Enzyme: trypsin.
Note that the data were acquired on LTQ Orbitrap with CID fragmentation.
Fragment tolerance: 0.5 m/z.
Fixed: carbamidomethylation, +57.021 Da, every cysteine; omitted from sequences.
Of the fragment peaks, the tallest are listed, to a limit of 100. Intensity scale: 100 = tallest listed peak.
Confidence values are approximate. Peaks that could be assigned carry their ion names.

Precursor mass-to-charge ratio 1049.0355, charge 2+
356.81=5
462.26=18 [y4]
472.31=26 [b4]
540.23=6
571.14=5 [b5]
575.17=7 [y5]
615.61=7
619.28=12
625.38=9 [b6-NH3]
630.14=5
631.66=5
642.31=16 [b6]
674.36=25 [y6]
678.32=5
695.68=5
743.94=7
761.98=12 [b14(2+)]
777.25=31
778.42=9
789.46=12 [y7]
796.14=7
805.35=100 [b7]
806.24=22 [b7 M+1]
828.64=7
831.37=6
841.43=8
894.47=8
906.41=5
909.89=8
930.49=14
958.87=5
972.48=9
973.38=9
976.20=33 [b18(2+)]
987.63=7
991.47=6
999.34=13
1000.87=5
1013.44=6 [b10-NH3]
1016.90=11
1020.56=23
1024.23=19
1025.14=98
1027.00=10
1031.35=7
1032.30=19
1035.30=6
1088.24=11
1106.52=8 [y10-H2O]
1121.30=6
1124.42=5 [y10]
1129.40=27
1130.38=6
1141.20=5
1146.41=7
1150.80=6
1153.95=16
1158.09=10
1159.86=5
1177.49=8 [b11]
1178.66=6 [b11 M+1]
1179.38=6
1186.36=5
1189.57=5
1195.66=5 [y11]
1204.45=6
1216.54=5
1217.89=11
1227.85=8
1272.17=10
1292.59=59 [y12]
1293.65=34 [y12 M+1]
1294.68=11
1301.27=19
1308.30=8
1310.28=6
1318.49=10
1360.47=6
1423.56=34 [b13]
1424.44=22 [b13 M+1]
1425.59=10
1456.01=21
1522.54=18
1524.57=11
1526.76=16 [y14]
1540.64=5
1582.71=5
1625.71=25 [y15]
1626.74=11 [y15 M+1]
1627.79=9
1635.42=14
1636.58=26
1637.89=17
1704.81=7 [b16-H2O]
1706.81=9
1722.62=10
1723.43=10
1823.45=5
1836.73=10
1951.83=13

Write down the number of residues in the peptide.
A total of 19 residues.

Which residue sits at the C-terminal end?
That is lysine (K).

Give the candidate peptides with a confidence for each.
VRTDVAYPAGFMDVISIDK
P(correct): 0.99
Alternative assignments: none close